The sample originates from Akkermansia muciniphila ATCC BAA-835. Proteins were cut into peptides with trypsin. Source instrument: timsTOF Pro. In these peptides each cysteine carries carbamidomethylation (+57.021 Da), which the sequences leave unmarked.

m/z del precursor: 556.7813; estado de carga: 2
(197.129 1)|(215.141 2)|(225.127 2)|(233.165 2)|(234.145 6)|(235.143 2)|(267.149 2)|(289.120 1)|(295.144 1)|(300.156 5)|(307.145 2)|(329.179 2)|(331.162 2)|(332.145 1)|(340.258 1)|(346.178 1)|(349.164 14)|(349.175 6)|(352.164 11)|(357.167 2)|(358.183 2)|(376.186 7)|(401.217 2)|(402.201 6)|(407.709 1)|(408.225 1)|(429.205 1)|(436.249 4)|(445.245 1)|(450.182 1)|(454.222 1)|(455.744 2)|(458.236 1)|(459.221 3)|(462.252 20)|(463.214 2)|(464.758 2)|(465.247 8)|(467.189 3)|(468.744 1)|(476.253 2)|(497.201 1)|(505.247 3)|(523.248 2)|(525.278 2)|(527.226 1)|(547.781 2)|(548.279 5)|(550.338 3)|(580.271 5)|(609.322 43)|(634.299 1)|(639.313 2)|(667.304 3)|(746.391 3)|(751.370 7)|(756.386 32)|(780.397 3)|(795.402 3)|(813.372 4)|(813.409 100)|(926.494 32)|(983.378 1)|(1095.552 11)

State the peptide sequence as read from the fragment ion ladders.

Charge 2+ and m/z 556.7813 put the neutral mass of the precursor at 1111.548 Da.

y ladder (C-terminus first), start = water + proton (19.018):
y2 234.145: +215.127 = a gap that may be K + S (this step gives no order)
y3 349.175: +115.030 = D
y4 462.252: +113.077 = L/I
y5 609.322: +147.070 = F
y6 756.386: +147.064 = F
y7 813.409: +57.023 = G
y8 926.494: +113.085 = L/I
Step from the last y ion to MH+: 186.06 = a gap that may be W, or A + D, or E + G (this step gives no order)

Partial sequence: (186.06 Da)LGFFLD(215.127 Da). Mass does not tell L from I, so L stands for either.

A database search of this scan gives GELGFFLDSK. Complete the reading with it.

- GE: calculated 186.064, observed 186.06
- SK: calculated 215.127, observed 215.127
Peptide mass: 1111.555 Da (calculated).

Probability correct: 0.99
Assigned peaks: y2 234.145 | int(FF-CO) 267.149 | int(FF) 295.144 | b3 300.156 | y3-H2O 331.162 | y3-NH3 332.145 | y3 349.175 | int(GFF) 352.164 | int(FLD) 376.186 | int(FFL) 408.225 | y4 462.252 | int(FLDS) 463.214 | int(LGFF) 465.247 | precursor-H2O(2+) 547.781 | precursor-NH3(2+) 548.279 | y5 609.322 | b7-H2O 746.391 | y6 756.386 | y7-H2O 795.402 | y7 813.409 | y8 926.494